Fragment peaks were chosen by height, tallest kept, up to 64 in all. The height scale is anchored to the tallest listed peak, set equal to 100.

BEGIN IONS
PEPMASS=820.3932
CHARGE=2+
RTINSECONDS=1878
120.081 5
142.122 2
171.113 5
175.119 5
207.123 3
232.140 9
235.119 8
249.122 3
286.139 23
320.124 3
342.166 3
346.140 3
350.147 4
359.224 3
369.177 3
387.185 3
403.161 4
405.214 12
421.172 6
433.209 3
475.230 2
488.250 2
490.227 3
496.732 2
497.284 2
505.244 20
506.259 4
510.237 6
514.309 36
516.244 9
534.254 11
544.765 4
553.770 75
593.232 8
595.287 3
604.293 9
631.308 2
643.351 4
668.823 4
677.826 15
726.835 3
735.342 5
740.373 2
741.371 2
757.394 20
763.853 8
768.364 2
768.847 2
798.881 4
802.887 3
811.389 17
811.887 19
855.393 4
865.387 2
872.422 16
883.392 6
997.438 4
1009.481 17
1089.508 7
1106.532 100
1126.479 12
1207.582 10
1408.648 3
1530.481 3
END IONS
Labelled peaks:
175.119,y1
232.140,y2
514.309,y5
643.351,y6
757.394,y7
872.422,y8
1009.481,y9
505.244,y9^2
1106.532,y10
553.770,y10^2
1207.582,y11
604.293,y11^2
677.826,y12^2
735.342,y13^2
763.853,y14^2
171.113,b2
286.139,b3
433.209,b4
534.254,b5
631.308,b6
768.364,b7
883.392,b8
997.438,b9
1126.479,b10
1408.648,b13
497.284,y5-17
740.373,y7-17
855.393,y8-17
496.732,y9-17^2
1089.508,y10-17
544.765,y10-18^2
595.287,y11-18^2
668.823,y12-18^2
726.835,y13-17^2
516.244,b5-18
865.387,b8-18
405.214,a4
506.259,a5
811.389,p-18^2
811.887,p-17^2
207.123,int(PH-28)
235.119,int(PH)
249.122,int(FT)
320.124,int(GDF)
350.147,int(PHD)
421.172,int(GDFT)
593.232,int(PHDNE)
120.081,immonium F
Putative IDs:
1) LGDFTPHDNEPGKGR | 99%
Mods: none
Calculated mass: 1638.7750 Da
Mass error: -1.9 ppm
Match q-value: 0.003
Source protein: PAX3- and PAX7-binding protein 1 (PAXBP1, Q9Y5B6)
Protein's organism: Homo sapiens
Precursor neutral mass: 1638.772 Da
Specificity: one end was not made by the enzyme
Residues whose order the peaks leave open: P11-K13

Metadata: Sample source (organism): Homo sapiens. The study maps the protein interaction network of the spliceosome assembly factor PAXBP1 in HEK293T cells to understand how it mediates spliceosome assembly and alternative splicing. Protein cleavage by trypsin. Acquisition: HCD on Orbitrap Fusion.